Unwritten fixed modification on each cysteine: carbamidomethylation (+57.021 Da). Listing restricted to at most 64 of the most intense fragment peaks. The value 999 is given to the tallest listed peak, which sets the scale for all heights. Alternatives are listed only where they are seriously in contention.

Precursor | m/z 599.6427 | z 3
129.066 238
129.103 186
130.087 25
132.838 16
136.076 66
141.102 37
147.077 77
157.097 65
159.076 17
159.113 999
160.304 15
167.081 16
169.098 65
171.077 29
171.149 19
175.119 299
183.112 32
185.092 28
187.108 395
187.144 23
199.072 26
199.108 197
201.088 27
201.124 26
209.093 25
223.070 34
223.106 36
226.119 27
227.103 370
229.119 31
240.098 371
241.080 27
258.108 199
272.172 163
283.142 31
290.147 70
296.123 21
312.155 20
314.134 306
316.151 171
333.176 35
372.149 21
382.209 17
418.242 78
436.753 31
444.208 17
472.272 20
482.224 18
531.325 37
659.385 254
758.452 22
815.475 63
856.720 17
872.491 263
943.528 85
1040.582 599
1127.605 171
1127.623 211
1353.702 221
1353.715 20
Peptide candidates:
1) SVEQPESPAGGVGALKDR (99%)
Modifications: none
Chemical formula: C75H125N23O28
Intensity explained: 84%
Cleavages seen: 14 of 17
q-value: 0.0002
What each peak is: 129.066 internal AG, 129.103 internal GV-CO, 157.097 internal GV, 159.113 a2, 167.081 internal SP-H2O, 169.098 b2-H2O, 175.119 y1, 185.092 internal SP, 187.108 b2, 199.108 internal PE-CO, 201.124 internal VE-CO, 209.093 internal PE-H2O, 226.119 internal QP, 227.103 internal PE, 229.119 internal VE, 240.098 internal EQ-H2O, 258.108 internal EQ, 283.142 internal PAGG, 290.147 y2, 296.123 internal PES-H2O, 314.134 internal PES, 316.151 b3, 382.209 internal PAGGV, 418.242 y3, 436.753 y9++, 444.208 b4, 472.272 y10++, 482.224 internal PESPA, 531.325 y4, 659.385 y6, 758.452 y7, 815.475 y8, 872.491 y9, 943.528 y10, 1040.582 y11, 1127.623 y12, 1353.715 y14

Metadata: The material is from Verticillium dahliae JR2. Mycelium grown 5 days in potato dextrose medium; protein extraction, GFP-Trap agarose pull-down, chloroform-methanol extraction, trypsin digest with RapiGest, StageTip cleanup; nanoLC-MS/MS on Q Exactive HF (HCD), MaxQuant/Perseus label-free analysis. Sample conditions: strain: JR2; material: mycelium; medium: potato dextrose medium; time: 5 days growth; extract: GFP-Trap pull-down eluate. Proteins were digested with trypsin. MS/MS acquired on Q Exactive HF. The peak lists were processed by MaxQuant, which moves fragments of known charge to their 1+ m/z.